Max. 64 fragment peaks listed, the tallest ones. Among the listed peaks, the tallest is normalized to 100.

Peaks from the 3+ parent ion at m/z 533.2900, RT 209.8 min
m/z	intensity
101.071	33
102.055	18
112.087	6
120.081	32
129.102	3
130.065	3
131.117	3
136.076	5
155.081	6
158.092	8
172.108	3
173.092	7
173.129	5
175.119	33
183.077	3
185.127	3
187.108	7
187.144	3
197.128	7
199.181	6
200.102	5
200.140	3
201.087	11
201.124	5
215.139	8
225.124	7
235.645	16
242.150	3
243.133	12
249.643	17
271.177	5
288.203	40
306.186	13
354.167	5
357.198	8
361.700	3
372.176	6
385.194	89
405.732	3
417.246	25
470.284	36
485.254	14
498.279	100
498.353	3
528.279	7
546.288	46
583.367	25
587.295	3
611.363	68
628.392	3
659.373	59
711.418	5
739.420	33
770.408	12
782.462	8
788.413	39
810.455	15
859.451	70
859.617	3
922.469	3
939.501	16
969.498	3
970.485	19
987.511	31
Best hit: [+43.0058]-RANLLQAEIEELR
Assignment confidence: possible
Neutral mass: 1596.848 Da
Annotation:
498.28: b4
385.19: b3
859.45: y7
611.36: b5
659.37: y5
546.29: y4
288.20: y2
788.41: y6
470.28: a4
101.07: immonium Q
739.42: b6
175.12: y1
987.51: y8
417.25: y3
583.37: a5
970.49: y8-NH3
102.06: immonium E
249.64: b4^2+
939.50: b8
810.46: b7
485.25: y8-H2O^2+
306.19: b5^2+
770.41: y6-H2O
243.13: internal EI
201.09: internal AE
215.14: internal EI-CO
357.20: a3
782.46: a7
158.09: y1-NH3
528.28: y4-H2O
173.09: internal AE-CO
225.12: internal EI-H2O
372.18: internal EIE
112.09: immonium R-NH3
271.18: y2-NH3
354.17: internal EIE-H2O
200.10: internal QA
405.73: b7^2+
969.50: y8-H2O
242.15: internal LQ
183.08: internal AE-H2O
172.11: internal QA-CO
361.70: b6-NH3^2+
922.47: b8-NH3

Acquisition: The sample is from Homo sapiens. Recorded for this sample: material: formalin-fixed paraffin-embedded tumor tissue; clinical group: diffuse large B-cell lymphoma; mixed: patient tumor and super-SILAC cell line standard; extract: tryptic peptides, strong anion exchange fractionation. For digestion, trypsin was used. The fragmentation method was HCD.